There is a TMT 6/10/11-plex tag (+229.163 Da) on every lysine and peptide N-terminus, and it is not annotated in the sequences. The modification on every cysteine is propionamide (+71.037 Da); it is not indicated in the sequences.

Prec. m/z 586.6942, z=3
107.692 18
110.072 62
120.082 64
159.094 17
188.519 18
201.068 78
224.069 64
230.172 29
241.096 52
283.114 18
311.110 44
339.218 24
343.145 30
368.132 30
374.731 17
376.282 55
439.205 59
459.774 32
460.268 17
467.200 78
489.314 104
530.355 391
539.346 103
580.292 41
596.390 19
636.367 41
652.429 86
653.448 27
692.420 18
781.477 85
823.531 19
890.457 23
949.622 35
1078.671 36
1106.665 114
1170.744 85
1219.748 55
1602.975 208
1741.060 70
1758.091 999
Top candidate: LREVLHELYK 99%
Mods: only the fixed ones
Molecular formula: C76[13C]8H138N18[15N]2O20
Precursor mass error: +0.1 ppm
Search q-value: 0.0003
Source protein: V-type proton ATPase subunit C 1 (Atp6v1c1, Q9Z1G3)
Organism: Mus musculus
Residues whose order the peaks leave open: L1-L5
Peak annotations:
* 1758.09 = prec
* 1106.67 = b7
* 489.31 = b6++
* 539.35 = y2
* 652.43 = y3
* 781.48 = y4
* 110.07 = immonium H
* 376.28 = y1
* 1219.75 = b8
* 1078.67 = a7
* 459.77 = y5++
* 230.17 = tag ion
* 823.53 = b5-NH3

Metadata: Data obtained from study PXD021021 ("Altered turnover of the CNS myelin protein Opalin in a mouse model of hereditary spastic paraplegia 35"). The sample is from Mus musculus. Sample details: material: brain myelin; mixed conditions: wild type and FA2H knockout at 6, 13 and 17 months. Enzyme: trypsin. Mass spectrometer: LTQ Orbitrap Velos. The peak lists were processed by MaxQuant, which moves fragments of known charge to their 1+ m/z.